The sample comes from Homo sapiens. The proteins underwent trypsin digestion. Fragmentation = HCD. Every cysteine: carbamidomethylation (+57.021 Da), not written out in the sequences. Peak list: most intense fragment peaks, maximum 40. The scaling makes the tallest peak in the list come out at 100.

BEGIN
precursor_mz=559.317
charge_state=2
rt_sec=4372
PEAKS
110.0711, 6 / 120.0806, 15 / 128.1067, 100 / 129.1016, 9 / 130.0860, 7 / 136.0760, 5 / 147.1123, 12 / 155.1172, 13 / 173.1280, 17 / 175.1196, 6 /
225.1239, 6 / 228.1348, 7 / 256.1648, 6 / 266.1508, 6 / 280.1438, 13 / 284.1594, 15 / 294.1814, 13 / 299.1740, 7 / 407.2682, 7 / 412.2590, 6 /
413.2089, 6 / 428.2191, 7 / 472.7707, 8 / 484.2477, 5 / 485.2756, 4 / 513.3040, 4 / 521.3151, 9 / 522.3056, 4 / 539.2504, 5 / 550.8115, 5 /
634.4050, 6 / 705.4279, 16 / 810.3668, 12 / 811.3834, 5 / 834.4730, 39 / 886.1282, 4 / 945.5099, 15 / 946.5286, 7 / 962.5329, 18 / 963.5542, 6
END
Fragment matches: y1 +K (147.1123); y2 +F (294.1814); y3 +L (407.2682); y4 +N (521.3151); y6 +AL (705.4279); y7 +E (834.4730); y8 +Q (962.5329); b2 +[Acetyl]-LQ (284.1594); b3 +E (413.2089); b4 +A (484.2477); y1-H2O (129.1016); y1-NH3 (130.0860); y8-NH3 (945.5099); y8-H2O++ (472.7707); b2-H2O (266.1508); a1 (128.1067); a2 (256.1648); prec-NH3++ (550.8115); int. LN (228.1348); int. ALN (299.1740); int. ALNL (412.2590); F immonium (120.0806)
Shortlist:
1. [Acetyl]-LQEALNLFK 99%
Modifications: acetylation on the N-terminus
Calculated mass: 1116.6179 Da
Matched intensity: 72%
Cleavages seen: 8 of 8
From protein: Guanine nucleotide-binding protein G(s) subunit alpha isoforms short (GNAS, P63092)
Species: Homo sapiens
Precursor neutral mass: 1116.619 Da